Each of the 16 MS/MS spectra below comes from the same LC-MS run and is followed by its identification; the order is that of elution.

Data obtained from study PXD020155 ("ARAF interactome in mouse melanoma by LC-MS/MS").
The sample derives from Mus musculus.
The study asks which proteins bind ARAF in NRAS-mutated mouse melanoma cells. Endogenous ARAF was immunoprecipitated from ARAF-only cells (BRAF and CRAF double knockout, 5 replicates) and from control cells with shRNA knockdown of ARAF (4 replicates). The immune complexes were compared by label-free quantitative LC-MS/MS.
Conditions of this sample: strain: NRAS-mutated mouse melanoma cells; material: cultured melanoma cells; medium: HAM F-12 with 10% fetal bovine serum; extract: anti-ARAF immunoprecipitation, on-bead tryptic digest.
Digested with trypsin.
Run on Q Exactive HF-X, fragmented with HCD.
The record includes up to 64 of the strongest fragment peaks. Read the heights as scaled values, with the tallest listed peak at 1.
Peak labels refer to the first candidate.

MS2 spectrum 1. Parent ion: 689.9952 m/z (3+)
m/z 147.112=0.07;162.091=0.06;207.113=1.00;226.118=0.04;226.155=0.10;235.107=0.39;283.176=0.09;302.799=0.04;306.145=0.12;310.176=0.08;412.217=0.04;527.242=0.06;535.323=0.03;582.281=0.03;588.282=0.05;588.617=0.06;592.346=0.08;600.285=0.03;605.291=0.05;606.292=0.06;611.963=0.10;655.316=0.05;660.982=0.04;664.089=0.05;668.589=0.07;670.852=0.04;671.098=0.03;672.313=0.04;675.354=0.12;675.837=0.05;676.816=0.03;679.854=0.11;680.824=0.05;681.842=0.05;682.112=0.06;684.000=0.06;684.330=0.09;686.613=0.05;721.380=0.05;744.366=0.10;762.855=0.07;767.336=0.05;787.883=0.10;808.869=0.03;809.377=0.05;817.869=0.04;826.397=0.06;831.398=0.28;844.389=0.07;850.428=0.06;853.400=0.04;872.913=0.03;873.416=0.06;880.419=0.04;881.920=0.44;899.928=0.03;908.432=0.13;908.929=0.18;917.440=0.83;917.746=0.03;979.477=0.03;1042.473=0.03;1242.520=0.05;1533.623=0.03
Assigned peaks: y1 +K 147.112, y2 +Y 310.176, y4 +PK 535.323, y5 +G 592.346, y6 +E 721.380, y7 +E 850.428, y8 +E 979.477, y11²⁺ +RNT 675.837, y12²⁺ +H 744.366, y13²⁺ +S 787.883, y14²⁺ +S 831.398, y15²⁺ +T 881.920, y15³⁺ 588.282, y16²⁺ +A 917.440, y16³⁺ 611.963, y17³⁺ +F 660.982, b2 +SF 235.107, b3 +A 306.145, b14²⁺ 767.336, y15-H2O²⁺ 872.913, y15-NH3²⁺ 873.416, y16-H2O²⁺ 908.432, y16-NH3²⁺ 908.929, a2 207.113, p-H2O³⁺ 684.000, PK internal 226.155, GPK internal 283.176, EGPK internal 412.217, y15³⁺ 13C 588.617, p-H2O³⁺ 13C 684.330
Match: SFATSSHRNTEEEGPKYK 99%

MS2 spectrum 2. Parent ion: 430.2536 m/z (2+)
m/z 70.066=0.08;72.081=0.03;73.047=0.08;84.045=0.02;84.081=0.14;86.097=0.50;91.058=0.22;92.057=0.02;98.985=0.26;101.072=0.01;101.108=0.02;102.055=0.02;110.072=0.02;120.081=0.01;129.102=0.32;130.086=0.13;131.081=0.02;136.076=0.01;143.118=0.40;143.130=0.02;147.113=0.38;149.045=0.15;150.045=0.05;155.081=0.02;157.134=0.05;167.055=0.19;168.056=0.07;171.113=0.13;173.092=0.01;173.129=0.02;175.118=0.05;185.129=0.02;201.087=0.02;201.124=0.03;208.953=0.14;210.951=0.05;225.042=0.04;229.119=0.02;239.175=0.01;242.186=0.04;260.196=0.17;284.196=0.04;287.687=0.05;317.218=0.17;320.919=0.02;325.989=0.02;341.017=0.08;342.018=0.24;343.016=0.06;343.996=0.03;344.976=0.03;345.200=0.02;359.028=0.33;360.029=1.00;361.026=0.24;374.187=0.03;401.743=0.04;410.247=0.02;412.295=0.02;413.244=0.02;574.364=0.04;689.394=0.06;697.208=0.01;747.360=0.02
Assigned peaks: y1 +K 147.113, y2 +L 260.196, y3 +G 317.218, y5 +TR 574.364, y5²⁺ 287.687, y6 +D 689.394, y6²⁺ 345.200, y7²⁺ +L 401.743, b2 +GL 171.113, y1-H2O 129.102, y1-NH3 130.086, y2-H2O 242.186, a2 143.118, Imm-K-NH3 84.081, Imm-L/I 86.097, Imm-K 101.108
Match: GLDTRGLK 98%

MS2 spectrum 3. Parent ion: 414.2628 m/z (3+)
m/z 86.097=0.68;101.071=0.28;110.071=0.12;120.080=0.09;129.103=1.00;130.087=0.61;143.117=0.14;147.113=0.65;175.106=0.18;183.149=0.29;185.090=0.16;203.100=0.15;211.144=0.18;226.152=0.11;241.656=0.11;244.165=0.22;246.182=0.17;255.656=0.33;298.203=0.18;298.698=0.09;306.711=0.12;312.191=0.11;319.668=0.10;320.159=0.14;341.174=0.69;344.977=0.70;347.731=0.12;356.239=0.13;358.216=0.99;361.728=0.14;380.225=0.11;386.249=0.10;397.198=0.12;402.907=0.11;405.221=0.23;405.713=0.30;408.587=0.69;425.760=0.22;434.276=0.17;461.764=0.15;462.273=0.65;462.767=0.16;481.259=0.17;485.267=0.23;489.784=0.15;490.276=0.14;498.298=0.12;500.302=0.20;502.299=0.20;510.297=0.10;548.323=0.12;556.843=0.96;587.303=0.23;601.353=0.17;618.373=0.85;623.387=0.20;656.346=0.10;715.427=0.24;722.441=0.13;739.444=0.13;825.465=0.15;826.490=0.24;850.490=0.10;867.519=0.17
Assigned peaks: y1 +K 147.113, y2 +V 246.182, y4 +QQ 502.299, y8²⁺ 500.302, y9²⁺ +I 556.843, b7²⁺ 434.276, y1-H2O 129.103, y1-NH3 130.087, y4-NH3 485.267, b4-NH3²⁺ 255.656, b5-NH3 623.387, b7-NH3²⁺ 425.760, p-NH3³⁺ 408.587, Imm-L/I 86.097, Imm-Q 101.071
Match: KIREIVQQVK 99%

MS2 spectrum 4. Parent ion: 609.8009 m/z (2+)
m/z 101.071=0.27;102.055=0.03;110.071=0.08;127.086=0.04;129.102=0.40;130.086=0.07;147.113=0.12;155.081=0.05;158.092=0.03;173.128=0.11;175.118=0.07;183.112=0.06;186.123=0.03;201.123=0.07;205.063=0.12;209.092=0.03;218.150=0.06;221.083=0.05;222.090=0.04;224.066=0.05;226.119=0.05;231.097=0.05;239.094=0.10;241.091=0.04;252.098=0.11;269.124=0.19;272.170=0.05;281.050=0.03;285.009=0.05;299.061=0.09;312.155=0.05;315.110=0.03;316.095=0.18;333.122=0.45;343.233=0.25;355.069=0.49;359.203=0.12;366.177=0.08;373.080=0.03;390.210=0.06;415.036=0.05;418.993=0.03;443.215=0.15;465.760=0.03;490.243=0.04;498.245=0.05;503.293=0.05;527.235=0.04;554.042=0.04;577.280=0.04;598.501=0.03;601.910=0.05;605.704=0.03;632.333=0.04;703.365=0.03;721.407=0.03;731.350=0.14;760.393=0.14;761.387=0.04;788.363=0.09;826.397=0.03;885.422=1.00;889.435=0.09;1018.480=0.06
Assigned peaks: y1 +R 175.118, y3 +SQ 390.210, y4 +L 503.293, y5 +E 632.333, y6 +A 703.365, y7 +G 760.393, y8 +E 889.435, y9 +E 1018.480, b2 +VT 201.123, y1-NH3 158.092, b2-H2O 183.112, b3-H2O 312.155, a2 173.128, Imm-Q 101.071, Imm-E 102.055
Match: VTEEGAELSQR 90%
Apparently also in the isolation window: M[Oxidation]GQPGPGSMPSR, 2+, precursor 609.27. Ions: b2 205.063, b3 333.122, y3 359.203, y4 490.243, y7 731.350, y9 885.422

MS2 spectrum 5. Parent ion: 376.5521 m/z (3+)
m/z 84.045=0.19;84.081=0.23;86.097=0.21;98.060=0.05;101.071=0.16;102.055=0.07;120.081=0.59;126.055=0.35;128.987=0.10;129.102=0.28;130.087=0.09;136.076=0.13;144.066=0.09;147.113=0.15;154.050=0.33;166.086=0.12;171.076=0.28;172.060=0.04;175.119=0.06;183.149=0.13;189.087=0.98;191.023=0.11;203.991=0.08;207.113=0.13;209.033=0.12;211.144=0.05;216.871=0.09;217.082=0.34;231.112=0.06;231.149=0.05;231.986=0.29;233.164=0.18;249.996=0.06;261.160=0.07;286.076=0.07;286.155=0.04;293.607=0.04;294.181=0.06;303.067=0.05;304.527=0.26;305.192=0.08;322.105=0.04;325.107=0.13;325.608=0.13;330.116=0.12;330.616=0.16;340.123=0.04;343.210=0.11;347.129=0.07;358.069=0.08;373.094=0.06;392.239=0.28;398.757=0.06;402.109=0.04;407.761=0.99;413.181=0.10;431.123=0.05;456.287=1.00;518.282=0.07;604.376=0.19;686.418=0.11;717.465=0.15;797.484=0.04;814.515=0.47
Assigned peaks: y1 +K 147.113, y5 604.376, y6 +L 717.465, y7 +P 814.515, y7²⁺ 407.761, y8²⁺ +P 456.287, y8³⁺ 304.527, b2 +SE 217.082, y1-H2O 129.102, y1-NH3 130.087, y5-NH3²⁺ 294.181, y7-NH3 797.484, y7-H2O²⁺ 398.757, a2 189.087, PL-CO internal 183.149, PL internal 211.144, Imm-E-H2O 84.045, Imm-K-NH3 84.081, Imm-L/I 86.097, Imm-E 102.055
Match: SEPPLLRTSK 99%

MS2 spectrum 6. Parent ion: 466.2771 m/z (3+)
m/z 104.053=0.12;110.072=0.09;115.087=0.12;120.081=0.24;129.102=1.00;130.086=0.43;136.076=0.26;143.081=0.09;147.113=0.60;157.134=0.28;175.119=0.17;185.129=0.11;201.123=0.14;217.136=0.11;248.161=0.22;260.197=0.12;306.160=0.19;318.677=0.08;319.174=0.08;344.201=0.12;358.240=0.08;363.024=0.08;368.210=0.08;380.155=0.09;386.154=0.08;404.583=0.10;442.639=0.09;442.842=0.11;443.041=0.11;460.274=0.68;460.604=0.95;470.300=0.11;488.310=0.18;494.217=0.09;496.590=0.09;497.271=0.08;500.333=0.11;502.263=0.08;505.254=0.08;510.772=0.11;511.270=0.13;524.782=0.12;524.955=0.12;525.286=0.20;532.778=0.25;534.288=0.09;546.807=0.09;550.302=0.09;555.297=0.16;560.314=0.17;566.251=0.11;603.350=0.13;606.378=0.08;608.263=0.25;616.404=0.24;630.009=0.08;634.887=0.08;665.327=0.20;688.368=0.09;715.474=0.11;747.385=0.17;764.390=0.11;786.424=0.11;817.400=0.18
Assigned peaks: y1 +K 147.113, y2 +L 260.197, y4 +EV 488.310, y5 +K 616.404, y6 +V 715.474, y6²⁺ 358.240, y9²⁺ +KGV 500.333, y11²⁺ +PD 606.378, y11³⁺ 404.583, y12²⁺ +G 634.887, y1-H2O 129.102, y1-NH3 130.086, y4-H2O 470.300, b4-H2O 380.155, b6-NH3 566.251, b7-NH3 665.327, b8-NH3 764.390, b10-H2O²⁺ 510.772, b10-NH3²⁺ 511.270, b11-H2O²⁺ 560.314, p-H2O³⁺ 460.274, p-NH3³⁺ 460.604, PDKGV internal 497.271
Match: QGPDKGVVKEVLK 99%

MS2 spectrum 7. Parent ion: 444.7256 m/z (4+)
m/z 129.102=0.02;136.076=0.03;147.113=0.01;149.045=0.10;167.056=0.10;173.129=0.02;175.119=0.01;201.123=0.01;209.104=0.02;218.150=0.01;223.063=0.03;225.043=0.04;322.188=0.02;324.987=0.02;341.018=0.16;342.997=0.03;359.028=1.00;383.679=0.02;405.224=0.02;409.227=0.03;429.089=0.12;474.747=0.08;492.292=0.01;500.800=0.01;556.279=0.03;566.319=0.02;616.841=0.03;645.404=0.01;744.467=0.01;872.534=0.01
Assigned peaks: y1 +R 175.119, y7²⁺ 409.227, y8²⁺ +M 474.747, y9²⁺ +Y 556.279, b2 +AH 209.104, b3 +L 322.188, b4-H2O 405.224, Imm-Y 136.076
Match: AHLTNQYMQRVAGMR 90%

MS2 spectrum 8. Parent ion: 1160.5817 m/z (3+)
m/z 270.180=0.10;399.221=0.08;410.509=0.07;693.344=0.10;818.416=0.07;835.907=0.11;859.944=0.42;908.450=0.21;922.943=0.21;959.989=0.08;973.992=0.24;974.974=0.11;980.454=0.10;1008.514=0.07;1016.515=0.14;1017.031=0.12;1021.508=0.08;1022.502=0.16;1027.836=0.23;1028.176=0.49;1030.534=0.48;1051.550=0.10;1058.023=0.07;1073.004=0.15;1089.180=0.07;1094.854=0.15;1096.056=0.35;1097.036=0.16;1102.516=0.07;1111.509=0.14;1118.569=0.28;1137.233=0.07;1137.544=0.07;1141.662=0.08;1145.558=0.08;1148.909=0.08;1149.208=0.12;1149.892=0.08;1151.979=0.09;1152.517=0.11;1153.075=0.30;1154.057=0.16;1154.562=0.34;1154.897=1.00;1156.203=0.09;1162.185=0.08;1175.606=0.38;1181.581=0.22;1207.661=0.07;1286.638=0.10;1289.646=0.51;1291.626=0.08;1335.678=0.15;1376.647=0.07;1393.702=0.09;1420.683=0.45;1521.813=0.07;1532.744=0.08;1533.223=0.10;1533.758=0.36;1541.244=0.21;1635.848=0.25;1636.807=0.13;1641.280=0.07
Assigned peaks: y6 693.344, y8 +SQ 908.450, y9 +I 1021.508, y10 +P 1118.569, y11 +G 1175.606, y12 +N 1289.646, y13 +M 1420.683, y14 +L 1533.758, y15²⁺ +H 835.907, y17²⁺ +SS 922.943, y18²⁺ +D 980.454, y20²⁺ +GK 1073.004, y21²⁺ +E 1137.544, y28²⁺ 1541.244, y30²⁺ +AE 1641.280, b3 +VVA 270.180, b4 +E 399.221, b12 1335.678, b15 +GKD 1635.848, b15²⁺ 818.416, b18²⁺ +SSH 973.992, b19²⁺ +L 1030.534, b20²⁺ +M 1096.056, b21²⁺ +N 1153.075, b22²⁺ +G 1181.581, b24²⁺ +PI 1286.638, y28-NH3²⁺ 1532.744, p-H2O³⁺ 1154.562, p-NH3³⁺ 1154.897
Match: VVAEPQAQRVQEGKDSSHLMNGPISQTTSQTR 99%

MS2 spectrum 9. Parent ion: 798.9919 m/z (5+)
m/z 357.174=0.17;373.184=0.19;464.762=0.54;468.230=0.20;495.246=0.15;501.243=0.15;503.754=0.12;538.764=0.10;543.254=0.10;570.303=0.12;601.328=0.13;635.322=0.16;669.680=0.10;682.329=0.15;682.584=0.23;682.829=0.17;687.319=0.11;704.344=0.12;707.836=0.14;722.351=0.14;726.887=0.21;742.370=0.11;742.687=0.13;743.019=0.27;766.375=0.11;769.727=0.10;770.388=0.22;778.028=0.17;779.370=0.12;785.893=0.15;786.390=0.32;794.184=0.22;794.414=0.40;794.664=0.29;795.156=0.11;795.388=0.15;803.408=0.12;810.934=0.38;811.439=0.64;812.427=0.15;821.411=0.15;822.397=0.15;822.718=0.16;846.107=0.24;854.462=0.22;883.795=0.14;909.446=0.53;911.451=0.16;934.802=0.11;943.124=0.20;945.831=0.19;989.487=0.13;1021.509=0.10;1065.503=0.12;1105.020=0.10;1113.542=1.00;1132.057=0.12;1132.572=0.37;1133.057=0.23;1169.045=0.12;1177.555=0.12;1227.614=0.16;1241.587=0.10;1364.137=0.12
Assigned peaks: y5 601.328, y12²⁺ 742.370, y16²⁺ 911.451, y18²⁺ +GY 1021.509, y20²⁺ +PS 1113.542, y20³⁺ 742.687, y21²⁺ +Q 1177.555, y22²⁺ +Q 1241.587, y24³⁺ +PF 909.446, y25³⁺ +T 943.124, b6 635.322, b7 +S 722.351, b8 +V 821.411, b9²⁺ +N 468.230, b10²⁺ +A 503.754, y21-NH3²⁺ 1169.045, b7-H2O 704.344, b8-H2O 803.408, b10-NH3 989.487, b10-NH3²⁺ 495.246, b11-NH3²⁺ 538.764, b22-H2O²⁺ 1105.020, p-H2O⁵⁺ 795.388, SATP internal 357.174, PFQ internal 373.184, PFQQ internal 501.243, y20³⁺ 13C 743.019
Match: QHGVNVSVNASATPFQQPSGYGSHGYNTGRKYPPPYK 90%

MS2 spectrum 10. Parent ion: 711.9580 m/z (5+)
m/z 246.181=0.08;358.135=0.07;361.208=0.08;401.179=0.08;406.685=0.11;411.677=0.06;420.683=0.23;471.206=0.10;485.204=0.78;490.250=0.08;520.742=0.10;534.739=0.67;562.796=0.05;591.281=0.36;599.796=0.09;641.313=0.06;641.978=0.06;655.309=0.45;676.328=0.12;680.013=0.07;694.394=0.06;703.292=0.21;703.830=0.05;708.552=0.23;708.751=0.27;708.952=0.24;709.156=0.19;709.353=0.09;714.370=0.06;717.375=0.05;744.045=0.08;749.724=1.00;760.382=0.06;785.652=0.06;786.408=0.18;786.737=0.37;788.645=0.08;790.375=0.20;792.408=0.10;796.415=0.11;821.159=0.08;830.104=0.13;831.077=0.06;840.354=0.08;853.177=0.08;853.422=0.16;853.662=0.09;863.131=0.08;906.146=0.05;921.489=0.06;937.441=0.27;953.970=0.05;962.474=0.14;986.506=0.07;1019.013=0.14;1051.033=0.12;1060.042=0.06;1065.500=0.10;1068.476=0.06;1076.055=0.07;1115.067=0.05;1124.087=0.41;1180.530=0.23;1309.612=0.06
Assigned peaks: y18²⁺ 962.474, y18³⁺ 641.978, y19²⁺ +L 1019.013, y20³⁺ +L 717.375, y21²⁺ +P 1124.087, y21³⁺ 749.724, y22³⁺ +Q 792.408, y23³⁺ +L 830.104, y24³⁺ +V 863.131, y25³⁺ +E 906.146, b3 +RED 401.179, b6 +QSS 703.292, b7 +H 840.354, b7²⁺ 420.683, b8²⁺ +E 485.204, b9 +V 1068.476, b9²⁺ 534.739, b10²⁺ +L 591.281, b11 +Q 1309.612, b11²⁺ 655.309, b12²⁺ +P 703.830, b13²⁺ +L 760.382, y18-NH3²⁺ 953.970, y21-H2O²⁺ 1115.067, b7-H2O²⁺ 411.677, p-NH3⁵⁺ 708.552, p-NH3⁵⁺ 13C 708.751, p-NH3⁵⁺ 13C2 708.952, p-NH3⁵⁺ 13C3 709.156
Match: REDQSSHEVLQPLLSSSEGRPFRLGTGANMEK 90%
Apparently also in the isolation window: GGQDQFNWEDVK, 2+, precursor 711.82. Ions: y2 246.181, b4 358.135, y3 361.208, y4 490.250, y5 676.328, y6 790.375, y7 937.441, y8 1065.500, y9 1180.530

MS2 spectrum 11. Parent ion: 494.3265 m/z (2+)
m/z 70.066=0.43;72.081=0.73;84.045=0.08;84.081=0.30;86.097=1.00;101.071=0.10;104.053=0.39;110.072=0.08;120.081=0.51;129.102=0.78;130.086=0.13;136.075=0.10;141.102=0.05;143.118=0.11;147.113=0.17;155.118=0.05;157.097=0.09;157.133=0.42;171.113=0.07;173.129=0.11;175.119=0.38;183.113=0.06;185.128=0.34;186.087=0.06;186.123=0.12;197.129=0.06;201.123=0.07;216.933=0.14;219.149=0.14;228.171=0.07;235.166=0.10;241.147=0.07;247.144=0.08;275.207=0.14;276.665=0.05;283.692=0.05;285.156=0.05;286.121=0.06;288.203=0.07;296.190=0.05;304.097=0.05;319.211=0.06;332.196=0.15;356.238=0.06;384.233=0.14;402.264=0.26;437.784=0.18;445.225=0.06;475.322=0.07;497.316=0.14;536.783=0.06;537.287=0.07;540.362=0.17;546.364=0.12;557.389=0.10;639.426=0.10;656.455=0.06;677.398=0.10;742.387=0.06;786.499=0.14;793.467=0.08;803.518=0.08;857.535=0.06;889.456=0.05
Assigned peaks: y1 +R 175.119, y2 +I 288.203, y4 +IR 557.389, y5 +V 656.455, y6 +F 803.518, y6²⁺ 402.264, y7²⁺ +A 437.784, b2 +LA 185.128, b3 +F 332.196, y4-NH3 540.362, y5-NH3 639.426, y6-NH3 786.499, y7-NH3 857.535, a2 157.133, FV-CO internal 219.149, FV internal 247.144, Imm-V 72.081, Imm-L/I 86.097, Imm-F 120.081
Match: LAFVIRIR 99%
Apparently also in the isolation window: LNRLPAAGVGDMVMATVKK, 4+, precursor 493.53. Ions: y1 147.113, y2 275.207, b3 384.233, y4 475.322, b4 497.316, y6 677.398, b8 793.467

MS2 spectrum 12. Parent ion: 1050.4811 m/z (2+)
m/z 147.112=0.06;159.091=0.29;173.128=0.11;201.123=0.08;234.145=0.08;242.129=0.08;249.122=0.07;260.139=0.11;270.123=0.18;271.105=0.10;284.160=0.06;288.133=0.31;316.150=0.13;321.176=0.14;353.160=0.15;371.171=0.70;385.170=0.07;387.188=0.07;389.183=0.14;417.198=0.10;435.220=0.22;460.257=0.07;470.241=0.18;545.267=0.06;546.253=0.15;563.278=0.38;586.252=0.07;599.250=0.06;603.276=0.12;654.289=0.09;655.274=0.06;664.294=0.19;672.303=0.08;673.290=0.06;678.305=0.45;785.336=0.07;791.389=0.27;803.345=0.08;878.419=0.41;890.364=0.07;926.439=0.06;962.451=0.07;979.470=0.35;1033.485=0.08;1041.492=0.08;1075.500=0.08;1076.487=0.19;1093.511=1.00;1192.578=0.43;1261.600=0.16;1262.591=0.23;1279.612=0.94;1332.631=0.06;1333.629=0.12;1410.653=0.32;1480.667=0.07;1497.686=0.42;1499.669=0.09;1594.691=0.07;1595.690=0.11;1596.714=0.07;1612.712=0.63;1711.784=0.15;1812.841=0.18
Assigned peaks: y1 +K 147.112, y2 +S 234.145, y3 +S 321.176, y4 +N 435.220, y5 +Q 563.278, y6 +D 678.305, y7 +L 791.389, y8 +S 878.419, y9 +T 979.470, y10 +N 1093.511, y11 +V 1192.578, y12 +S 1279.612, y13 +M 1410.653, y14 +S 1497.686, y15 +D 1612.712, y16 +V 1711.784, y17 +T 1812.841, b2 +WT 288.133, b3 +T 389.183, b5 +VD 603.276, y5-H2O 545.267, y5-NH3 546.253, y9-NH3 962.451, y10-H2O 1075.500, y10-NH3 1076.487, y12-H2O 1261.600, y12-NH3 1262.591, y14-NH3 1480.667, y15-H2O 1594.691, y15-NH3 1595.690, b2-H2O 270.123, b3-H2O 371.171, b4-H2O 470.241, b6-H2O 672.303, b7-H2O 803.345, b8-H2O 890.364, a2 260.139, TV-CO internal 173.128, TV internal 201.123, TVD internal 316.150, TTVD internal 417.198, Imm-W 159.091
Match: WTTVDSMSVNTSLDQNSSK 99%

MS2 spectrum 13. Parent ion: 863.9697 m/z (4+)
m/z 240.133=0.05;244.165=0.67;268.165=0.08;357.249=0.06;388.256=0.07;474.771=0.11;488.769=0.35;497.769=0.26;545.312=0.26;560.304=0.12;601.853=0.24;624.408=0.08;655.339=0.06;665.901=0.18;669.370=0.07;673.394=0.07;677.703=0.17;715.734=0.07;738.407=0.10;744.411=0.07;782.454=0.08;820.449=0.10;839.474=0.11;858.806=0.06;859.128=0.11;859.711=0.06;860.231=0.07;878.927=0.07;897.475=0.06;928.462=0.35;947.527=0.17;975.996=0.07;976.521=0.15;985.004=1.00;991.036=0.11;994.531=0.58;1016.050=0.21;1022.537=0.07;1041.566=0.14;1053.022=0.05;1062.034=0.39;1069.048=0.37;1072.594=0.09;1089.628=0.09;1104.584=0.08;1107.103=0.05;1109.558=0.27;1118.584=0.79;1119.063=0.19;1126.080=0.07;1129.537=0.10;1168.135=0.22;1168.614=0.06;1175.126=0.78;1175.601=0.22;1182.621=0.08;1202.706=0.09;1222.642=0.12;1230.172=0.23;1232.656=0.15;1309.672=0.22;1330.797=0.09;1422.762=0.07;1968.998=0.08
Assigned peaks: y3 +LQK 388.256, y5 +GD 560.304, y6 +I 673.394, y8 +SH 897.475, y9 +P 994.531, y9²⁺ 497.769, y10 +D 1109.558, y11 +L 1222.642, y12 +S 1309.672, y12²⁺ 655.339, y13 +L 1422.762, y19 1968.998, y19²⁺ 985.004, y21²⁺ +PG 1062.034, y22²⁺ +K 1126.080, y23²⁺ +L 1182.621, b6 669.370, b7 +L 782.454, b8 +G 839.474, b9 +H 976.521, b9²⁺ 488.769, b10 +I 1089.628, b10²⁺ 545.312, b11 +L 1202.706, b11²⁺ 601.853, b12 +K 1330.797, b12²⁺ 665.901, b20²⁺ 1016.050, b20³⁺ 677.703, b21²⁺ +L 1072.594, b22³⁺ +S 744.411, b24²⁺ +LD 1230.172, b24³⁺ 820.449, b30³⁺ 1022.537, y19-H2O²⁺ 975.996, y21-H2O²⁺ 1053.022, b22-H2O²⁺ 1107.103, p-NH3⁴⁺ 859.711
Match: RTSPQVLGHILKPGTTESGALSLDPSHIGDLQK 99%

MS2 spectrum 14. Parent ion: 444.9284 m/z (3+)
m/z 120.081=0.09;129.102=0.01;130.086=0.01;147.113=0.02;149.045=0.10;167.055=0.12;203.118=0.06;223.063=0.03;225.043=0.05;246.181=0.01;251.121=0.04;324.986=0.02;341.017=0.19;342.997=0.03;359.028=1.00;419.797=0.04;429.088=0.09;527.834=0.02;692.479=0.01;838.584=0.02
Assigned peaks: y1 +K 147.113, y2 +V 246.181, y7 838.584, y7²⁺ 419.797, y9²⁺ +TD 527.834, y1-H2O 129.102, y1-NH3 130.086, a2 251.121, Imm-F 120.081
Match: FMTDPIRILVK 90%

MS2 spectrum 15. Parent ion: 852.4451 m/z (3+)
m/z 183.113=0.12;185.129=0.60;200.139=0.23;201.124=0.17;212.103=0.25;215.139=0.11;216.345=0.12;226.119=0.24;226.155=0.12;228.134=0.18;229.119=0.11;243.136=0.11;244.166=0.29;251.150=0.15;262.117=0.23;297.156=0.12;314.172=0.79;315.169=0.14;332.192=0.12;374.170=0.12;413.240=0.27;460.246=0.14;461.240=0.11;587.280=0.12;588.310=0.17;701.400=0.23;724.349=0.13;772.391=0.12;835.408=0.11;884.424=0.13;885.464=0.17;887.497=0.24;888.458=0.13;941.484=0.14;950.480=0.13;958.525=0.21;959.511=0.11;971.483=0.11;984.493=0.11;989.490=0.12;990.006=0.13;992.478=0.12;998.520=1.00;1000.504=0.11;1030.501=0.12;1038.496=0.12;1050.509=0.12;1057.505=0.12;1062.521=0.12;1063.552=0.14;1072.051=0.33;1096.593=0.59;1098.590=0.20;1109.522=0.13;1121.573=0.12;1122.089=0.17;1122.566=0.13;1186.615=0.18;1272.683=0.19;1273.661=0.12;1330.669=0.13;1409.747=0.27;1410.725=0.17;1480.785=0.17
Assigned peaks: y3 +QGK 332.192, y4 +Q 460.246, y5 +Q 588.310, y6 +L 701.400, y8 +SV 887.497, y9 +A 958.525, y12 +SNL 1272.683, y13 +H 1409.747, y14 +A 1480.785, y17²⁺ +FAA 885.464, y19²⁺ +PE 998.520, y20²⁺ +F 1072.051, y21²⁺ +V 1121.573, b2 +AL 185.129, b3 +E 314.172, b4 +V 413.240, y3-NH3 315.169, y18-NH3²⁺ 941.484, y19-NH3²⁺ 990.006, y20-NH3²⁺ 1063.552, NL-CO internal 200.139, EV-CO internal 201.124, NL internal 228.134, EV internal 229.119, FPE internal 374.170, PEFAAA internal 587.280
Match: ALEVFPEFAAAHSNLASVLQQQGK 99%

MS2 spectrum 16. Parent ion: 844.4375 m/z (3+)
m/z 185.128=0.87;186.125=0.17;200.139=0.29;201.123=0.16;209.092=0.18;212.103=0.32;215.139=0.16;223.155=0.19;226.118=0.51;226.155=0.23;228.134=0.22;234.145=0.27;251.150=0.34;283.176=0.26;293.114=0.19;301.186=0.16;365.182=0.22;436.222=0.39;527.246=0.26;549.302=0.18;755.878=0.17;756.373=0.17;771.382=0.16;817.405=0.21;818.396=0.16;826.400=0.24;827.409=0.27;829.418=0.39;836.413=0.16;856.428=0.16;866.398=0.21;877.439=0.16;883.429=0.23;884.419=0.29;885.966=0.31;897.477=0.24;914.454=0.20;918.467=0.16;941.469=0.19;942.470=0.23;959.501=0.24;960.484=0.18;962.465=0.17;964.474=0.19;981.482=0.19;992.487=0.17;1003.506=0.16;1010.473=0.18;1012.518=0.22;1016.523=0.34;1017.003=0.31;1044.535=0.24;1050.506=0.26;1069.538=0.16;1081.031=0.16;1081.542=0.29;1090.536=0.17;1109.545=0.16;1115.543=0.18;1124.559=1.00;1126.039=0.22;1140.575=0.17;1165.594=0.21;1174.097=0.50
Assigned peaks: y2 +SK 234.145, y3 +M 365.182, y4 +A 436.222, y5 +I 549.302, y13²⁺ 755.878, y14²⁺ +F 829.418, y15²⁺ +I 885.966, y16²⁺ +F 959.501, y17²⁺ +N 1016.523, y18²⁺ +E 1081.031, y19²⁺ +S 1124.559, y20²⁺ +V 1174.097, b2 +AL 185.128, b16²⁺ 942.470, y15-NH3²⁺ 877.439, y19-H2O²⁺ 1115.543, y20-NH3²⁺ 1165.594, b9-H2O 1003.506, b10-H2O 1090.536, b20-H2O²⁺ 1140.575, y13²⁺ 13C 756.373, y18²⁺ 13C 1081.542
Match: ALVSENFIFSFRNTQEVIAMSK 99%